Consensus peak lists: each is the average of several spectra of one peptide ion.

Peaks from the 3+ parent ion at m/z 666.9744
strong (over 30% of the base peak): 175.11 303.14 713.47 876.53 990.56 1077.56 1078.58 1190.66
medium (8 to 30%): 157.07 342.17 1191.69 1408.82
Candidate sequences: {"SSGGAC[+57.0215]AAFLSNYHTSAAAR": "fairly high"}
Mods: carbamidomethylation on C6
Elemental formula: C83H127N27O29S
Calculated mass: 1997.9014 Da
Order not shown by the fragments: S1-A7, A8-F9, H14-R20
Ions assigned: 157.07 = b2-H2O+, 175.11 = b2+ or y1+, 342.17 = b5-H2O+, 713.47 = y7+, 876.53 = y8+, 990.56 = y9+, 1077.56 = y10+, 1078.58 = y10+ isotope, 1190.66 = y11+, 1191.69 = y11+ isotope, 1408.82 = y13+

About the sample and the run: Sample from Zea mays. For these spectra the fragmentation method was HCD. Fragment m/z values are accurate only to about 0.5.